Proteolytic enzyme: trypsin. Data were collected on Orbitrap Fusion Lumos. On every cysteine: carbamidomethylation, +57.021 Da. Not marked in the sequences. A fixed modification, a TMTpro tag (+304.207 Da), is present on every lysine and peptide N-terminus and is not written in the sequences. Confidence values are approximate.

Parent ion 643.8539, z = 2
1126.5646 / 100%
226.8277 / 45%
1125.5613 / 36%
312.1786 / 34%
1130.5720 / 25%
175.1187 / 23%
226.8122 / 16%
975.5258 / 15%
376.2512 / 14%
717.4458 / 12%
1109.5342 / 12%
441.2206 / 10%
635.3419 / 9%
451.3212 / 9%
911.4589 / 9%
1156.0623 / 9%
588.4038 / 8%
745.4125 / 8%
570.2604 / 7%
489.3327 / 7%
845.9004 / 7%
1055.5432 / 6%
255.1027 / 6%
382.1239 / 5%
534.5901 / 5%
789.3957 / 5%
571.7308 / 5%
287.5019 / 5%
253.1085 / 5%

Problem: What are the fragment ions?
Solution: y1 175.1187; y2 312.1786; b1 376.2512; y3 441.2206; b2 489.3327; y4 570.2604; b3 588.4038; parent-NH3²⁺ 635.3419; b4 717.4458; y7 911.4589; b6 975.5258

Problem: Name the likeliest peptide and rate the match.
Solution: AIVEEEHR, very high, 99%

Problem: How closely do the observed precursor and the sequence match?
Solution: From the calculated m/z, 643.8548, an error of -1.4 ppm follows.

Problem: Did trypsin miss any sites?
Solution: No.

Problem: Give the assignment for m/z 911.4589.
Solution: m/z 911.4589 is due to y7, that is, the last 7 residues (IVEEEHR), charge 1+.

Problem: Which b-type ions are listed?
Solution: b1, b2, b3, b4 and b6.